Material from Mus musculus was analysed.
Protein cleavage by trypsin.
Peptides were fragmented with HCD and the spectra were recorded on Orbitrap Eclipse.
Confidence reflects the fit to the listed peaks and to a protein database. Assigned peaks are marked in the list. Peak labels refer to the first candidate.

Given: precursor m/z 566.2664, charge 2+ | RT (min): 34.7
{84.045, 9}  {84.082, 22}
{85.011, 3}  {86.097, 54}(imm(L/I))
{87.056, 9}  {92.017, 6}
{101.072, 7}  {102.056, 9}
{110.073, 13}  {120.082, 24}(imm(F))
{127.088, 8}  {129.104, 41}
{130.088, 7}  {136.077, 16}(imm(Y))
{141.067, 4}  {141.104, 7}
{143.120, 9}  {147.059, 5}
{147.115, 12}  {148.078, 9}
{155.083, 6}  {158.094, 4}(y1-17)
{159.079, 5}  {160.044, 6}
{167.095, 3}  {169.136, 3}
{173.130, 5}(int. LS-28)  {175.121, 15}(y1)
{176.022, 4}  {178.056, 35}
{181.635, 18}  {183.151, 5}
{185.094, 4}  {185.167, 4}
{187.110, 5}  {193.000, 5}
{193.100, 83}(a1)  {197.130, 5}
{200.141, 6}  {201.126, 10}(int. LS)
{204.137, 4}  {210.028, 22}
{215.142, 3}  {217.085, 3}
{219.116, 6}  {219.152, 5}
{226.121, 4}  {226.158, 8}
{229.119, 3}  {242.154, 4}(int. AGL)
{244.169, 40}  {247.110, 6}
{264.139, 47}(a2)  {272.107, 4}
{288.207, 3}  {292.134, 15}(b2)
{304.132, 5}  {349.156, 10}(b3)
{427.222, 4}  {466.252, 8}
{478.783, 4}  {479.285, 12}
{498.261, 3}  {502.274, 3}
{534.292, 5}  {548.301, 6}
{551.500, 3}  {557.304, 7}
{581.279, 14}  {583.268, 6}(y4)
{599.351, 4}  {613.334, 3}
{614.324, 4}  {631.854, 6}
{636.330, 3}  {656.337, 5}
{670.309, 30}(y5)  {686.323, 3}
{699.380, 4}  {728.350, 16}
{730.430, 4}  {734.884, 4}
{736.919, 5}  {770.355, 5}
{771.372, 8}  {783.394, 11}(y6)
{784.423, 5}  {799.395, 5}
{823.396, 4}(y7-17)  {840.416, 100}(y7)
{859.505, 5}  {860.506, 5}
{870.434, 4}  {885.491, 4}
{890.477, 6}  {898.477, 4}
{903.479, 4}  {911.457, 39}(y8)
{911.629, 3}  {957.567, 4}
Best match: [Carbamidomethyl]-YAGLSTC[Carbamidomethyl]FR (0.80)
Precursor neutral mass: 1130.518 Da